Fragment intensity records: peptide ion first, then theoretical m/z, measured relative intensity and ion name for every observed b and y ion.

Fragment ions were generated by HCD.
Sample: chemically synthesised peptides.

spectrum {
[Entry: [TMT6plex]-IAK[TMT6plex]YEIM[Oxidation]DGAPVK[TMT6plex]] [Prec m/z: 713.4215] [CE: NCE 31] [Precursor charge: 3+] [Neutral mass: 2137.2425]
ProductMz I(rel) label
286.702 17 y3 2+
343.254 15 b1
376.276 33 y1
386.278 10 b3 2+
414.291 5 b2
467.810 8 b4 2+
475.344 7 y2
532.331 68 b5 2+
572.397 100 y3
588.873 39 b6 2+
643.434 8 y4
662.391 16 b7 2+
700.456 56 y5
719.904 41 b8 2+
748.415 14 b9 2+
771.549 1 b3
783.934 31 b10 2+
815.482 10 y6
862.987 2 y11 2+
881.994 3 b12 2+
898.505 12 y12 2+
962.518 3 y7
1063.655 2 b5
1075.602 2 y8
1176.739 1 b6
}

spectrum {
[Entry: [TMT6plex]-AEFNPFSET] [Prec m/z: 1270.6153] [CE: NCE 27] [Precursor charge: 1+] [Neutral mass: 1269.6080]
ProductMz I(rel) label
301.207 6 b1
430.250 17 b2
577.318 25 b3
580.261 11 y5
691.361 100 b4
694.304 3 y6
788.414 10 b5
935.482 29 b6
1022.514 24 b7
1151.557 50 b8
}

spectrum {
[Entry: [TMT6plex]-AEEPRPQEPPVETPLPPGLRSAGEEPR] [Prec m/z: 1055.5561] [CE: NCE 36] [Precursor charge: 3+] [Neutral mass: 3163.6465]
ProductMz I(rel) label
175.119 15 y1
272.172 100 y2
301.207 3 b1
401.214 9 y3
406.727 1 b5 2+
430.250 6 b2
559.292 18 b3
583.804 7 b8 2+
584.807 1 y11 2+
632.330 2 b9 2+
633.333 11 y12 2+
658.315 2 y6
680.857 2 b10 2+
730.391 2 b11 2+
738.402 5 y14 2+
745.348 4 y7
788.926 22 y15 2+
794.912 10 b12 2+
812.446 6 b5
845.436 9 b13 2+
893.962 3 b14 2+
950.504 11 b15 2+
951.508 7 y18 2+
1000.034 20 y19 2+
1014.533 3 y9
1037.558 2 b7
1047.557 2 b17 2+
1166.600 16 b8
1168.607 15 y11
1177.111 7 y22 2+
1210.660 2 b20 2+
1265.660 5 y12
1303.688 3 y24 2+
1360.706 3 b10
1382.727 7 b24 2+
1447.248 19 b25 2+
1459.774 4 b11
1495.775 2 b26 2+
1588.817 7 b12
1900.001 2 b15
}

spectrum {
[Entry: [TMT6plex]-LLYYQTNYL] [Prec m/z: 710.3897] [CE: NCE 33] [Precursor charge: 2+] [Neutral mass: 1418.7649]
ProductMz I(rel) label
132.102 3 y1
295.165 22 y2
343.254 12 b1
456.338 29 b2
619.402 100 b3
782.465 66 b4
910.524 50 b5
1011.571 23 b6
1125.614 34 b7
}

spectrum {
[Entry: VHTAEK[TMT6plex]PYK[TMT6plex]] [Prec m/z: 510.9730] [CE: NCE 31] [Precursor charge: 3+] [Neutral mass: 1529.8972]
ProductMz I(rel) label
237.135 44 b2
338.182 6 b3
376.276 11 y1
448.264 8 b6 2+
497.328 7 y4 2+
538.262 2 b5
561.850 10 y5 2+
597.368 30 y6 2+
636.392 19 y3
647.892 100 y7 2+
}

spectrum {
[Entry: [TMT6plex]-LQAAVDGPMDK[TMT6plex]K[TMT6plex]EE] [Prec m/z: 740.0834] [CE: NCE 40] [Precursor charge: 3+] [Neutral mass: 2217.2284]
ProductMz I(rel) label
148.060 2 y1
343.254 97 b1
471.313 100 b2
496.313 70 y4 2+
542.350 77 b3
553.827 5 y5 2+
613.387 85 b4
634.361 25 y3
667.873 11 y7 2+
696.384 73 y8 2+
712.456 25 b5
753.897 6 y9 2+
792.945 2 b11 2+
803.432 5 y10 2+
827.482 85 b6
838.950 3 y11 2+
874.469 5 y12 2+
884.504 17 b7
938.498 3 y13 2+
991.619 17 y4
1106.646 8 y5
1112.597 2 b9
1227.624 10 b10
1334.739 5 y7
1391.760 12 y8
1506.787 6 y9
}

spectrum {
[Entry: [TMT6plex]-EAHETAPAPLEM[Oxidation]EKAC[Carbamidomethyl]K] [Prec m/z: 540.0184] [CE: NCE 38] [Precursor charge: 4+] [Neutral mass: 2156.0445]
ProductMz I(rel) label
147.113 13 y1
284.158 61 b3 2+
307.143 15 y2
348.679 46 b4 2+
378.181 15 y3
399.203 60 b5 2+
430.250 38 b2
430.546 14 y11 3+
434.722 54 b6 2+
483.248 26 b7 2+
506.276 16 y4
518.767 100 b8 2+
561.270 69 y9 2+
567.309 38 b3
635.318 12 y5
645.315 11 y11 2+
782.354 16 y6
868.436 18 b6
911.396 16 y7
}

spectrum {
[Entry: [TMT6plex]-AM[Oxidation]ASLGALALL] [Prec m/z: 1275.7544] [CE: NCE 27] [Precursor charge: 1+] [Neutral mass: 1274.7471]
ProductMz I(rel) label
301.207 6 b1
448.243 9 b2
519.280 14 b3
606.312 19 b4
670.450 1 y7
719.396 44 b5
757.482 1 y8
776.417 21 b6
847.455 55 b7
960.539 86 b8
975.554 2 y10
1031.576 100 b9
1144.660 98 b10
}

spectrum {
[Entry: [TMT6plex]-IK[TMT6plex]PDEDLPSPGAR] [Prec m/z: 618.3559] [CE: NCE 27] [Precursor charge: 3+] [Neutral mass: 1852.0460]
ProductMz I(rel) label
175.119 10 y1
292.661 2 y6 2+
343.254 7 b1
350.760 25 b2 2+
400.230 6 y4
456.800 91 b4 2+
487.262 2 y5
521.321 9 b5 2+
578.834 100 b6 2+
584.315 23 y6
635.376 31 b7 2+
697.399 46 y7
700.512 2 b2
727.419 15 b9 2+
755.907 10 y12 2+
804.456 4 b11 2+
839.974 9 b12 2+
941.469 28 y9
1153.548 9 y11
1156.661 1 b6
}

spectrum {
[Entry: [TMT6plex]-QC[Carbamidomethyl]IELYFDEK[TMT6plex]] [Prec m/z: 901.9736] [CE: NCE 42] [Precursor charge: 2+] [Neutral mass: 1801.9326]
ProductMz I(rel) label
358.229 96 b1
376.276 50 y1
505.318 65 y2
518.259 100 b2
620.345 16 y3
631.344 34 b3
760.386 84 b4
767.414 13 y4
873.470 26 b5
930.477 9 y5
1036.533 6 b6
1043.561 5 y6
1172.604 3 y7
1183.602 2 b7
1298.629 3 b8
1445.718 2 y9
}